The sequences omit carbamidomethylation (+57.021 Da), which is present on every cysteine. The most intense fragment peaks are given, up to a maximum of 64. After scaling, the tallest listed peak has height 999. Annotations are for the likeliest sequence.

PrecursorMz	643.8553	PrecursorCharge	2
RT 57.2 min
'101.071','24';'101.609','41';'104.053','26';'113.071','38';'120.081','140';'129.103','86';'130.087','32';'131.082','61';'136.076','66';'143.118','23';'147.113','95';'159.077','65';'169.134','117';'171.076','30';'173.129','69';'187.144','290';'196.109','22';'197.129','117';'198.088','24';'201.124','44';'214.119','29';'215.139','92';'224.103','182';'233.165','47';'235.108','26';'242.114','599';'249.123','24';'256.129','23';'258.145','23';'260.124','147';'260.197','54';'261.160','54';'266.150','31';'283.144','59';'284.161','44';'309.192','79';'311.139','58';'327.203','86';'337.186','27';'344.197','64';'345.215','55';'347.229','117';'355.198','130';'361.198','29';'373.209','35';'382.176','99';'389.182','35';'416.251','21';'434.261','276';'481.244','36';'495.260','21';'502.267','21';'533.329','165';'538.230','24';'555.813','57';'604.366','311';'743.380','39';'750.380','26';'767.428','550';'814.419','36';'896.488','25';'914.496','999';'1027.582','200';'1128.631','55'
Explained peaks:
- immonium F, 120.081
- y1-H2O, 129.103
- y1-NH3, 130.087
- a2, 131.082
- immonium Y, 136.076
- y1, 147.113
- b2, 159.077
- internal SL-CO, 173.129
- internal TI-CO, 187.144
- internal TI-H2O, 197.129
- internal SL, 201.124
- internal TI, 215.139
- internal IF-CO, 233.165
- internal YA, 235.108
- b3-H2O, 242.114
- internal AVS, 258.145
- b3, 260.124
- y2, 260.197
- internal IF, 261.160
- internal FY-CO, 283.144
- internal FY, 311.139
- a4, 345.215
- y3, 347.229
- b4-H2O, 355.198
- b4, 373.209
- internal FYA, 382.176
- y4-H2O, 416.251
- y4, 434.261
- internal FYAV, 481.244
- internal IFYA, 495.260
- b5-H2O, 502.267
- y5, 533.329
- y10-H2O++, 555.813
- y6, 604.366
- y7, 767.428
- y8-H2O, 896.488
- y8, 914.496
- y9, 1027.582
- y10, 1128.631
First choice: ASTIFYAVSSLK
Probability correct: 0.99
Monoisotopic mass: 1285.6918 Da
Share of listed intensity explained: 83%
Bond coverage: 10 of 11
Measured neutral mass: 1285.696 Da
Residues whose order the peaks leave open: A1-S2

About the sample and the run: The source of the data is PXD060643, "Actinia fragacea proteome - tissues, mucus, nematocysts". Sample origin: Actinia fragacea. Conditions of this sample: extract: SDT buffer protein extract, trypsin digest. Proteins were digested with trypsin. Note that the data were acquired on Q Exactive HF with HCD fragmentation.